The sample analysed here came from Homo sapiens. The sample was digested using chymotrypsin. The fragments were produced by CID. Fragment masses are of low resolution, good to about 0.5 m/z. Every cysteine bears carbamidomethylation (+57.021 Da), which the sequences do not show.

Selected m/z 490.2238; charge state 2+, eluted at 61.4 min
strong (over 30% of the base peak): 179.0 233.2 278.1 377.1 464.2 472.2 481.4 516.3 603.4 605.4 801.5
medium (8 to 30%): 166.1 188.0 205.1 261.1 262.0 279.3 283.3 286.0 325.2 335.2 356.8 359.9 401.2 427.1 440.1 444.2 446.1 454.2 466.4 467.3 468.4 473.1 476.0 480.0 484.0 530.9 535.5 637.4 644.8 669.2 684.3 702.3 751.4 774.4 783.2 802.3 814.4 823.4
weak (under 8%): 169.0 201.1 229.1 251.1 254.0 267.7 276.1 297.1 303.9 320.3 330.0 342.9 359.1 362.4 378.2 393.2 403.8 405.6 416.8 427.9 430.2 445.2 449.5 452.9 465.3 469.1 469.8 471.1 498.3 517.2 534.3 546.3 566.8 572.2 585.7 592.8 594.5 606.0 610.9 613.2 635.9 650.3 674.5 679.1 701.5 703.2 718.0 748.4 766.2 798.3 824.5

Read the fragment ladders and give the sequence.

Given a precursor m/z of 490.2238 and a charge of 2+, the neutral mass equals 978.433 Da.

y ions read from the C-terminal end; the starting point is water plus a proton (19.018):
y1 179.0: +160.0 = C(+57.02)
y2 278.1: +99.1 = V
y3 377.1: +99.0 = V
y4 464.2: +87.1 = S
y ion 650.3: +186.1 = a gap (could be W, or A + D, or E + G, or S + V, in either order)
y ion 751.4: +101.1 = T
Last y ion to whole peptide (MH+): 228.0 = a gap (could be D + L/I, or E + V, or M + P, or N + N, in either order)

The b series is read from the N-terminus and starts from a proton (1.007):
b2 229.1: +228.1 = a gap (could be D + L/I, or E + V, or M + P, or N + N, in either order)
b4 445.2: +216.1 = a gap (could be D + T, or E + S, in either order)
b5 516.3: +71.1 = A
b6 603.4: +87.1 = S
b7 702.3: +98.9 = V
b8 801.5: +99.2 = V
Last b -> MH+ - H2O (whole peptide): 159.9 = C(+57.02)

Across the two ladders, b 445.2 to the complement of y 650.3: 115.1 = D

Sequence with mass gaps: [228.1]TDASVVC.

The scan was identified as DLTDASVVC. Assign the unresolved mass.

DL weighs 228.111, for the gap of 228.1.
The peptide's calculated mass is 978.433 Da.

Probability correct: 0.99
Fragment assignments:
- y1, 179.0
- a2, 201.1
- b2, 229.1
- y2, 278.1
- y3, 377.1
- y3+i, 378.2
- b4-18, 427.1
- b4, 445.2
- y4, 464.2
- y4+i, 465.3
- p-18(2+), 481.4
- b5-18, 498.3
- b5, 516.3
- b5+i, 517.2
- b6, 603.4
- y6, 650.3
- b7-18, 684.3
- b7, 702.3
- b7+i, 703.2
- y7, 751.4
- b8, 801.5
- b8+i, 802.3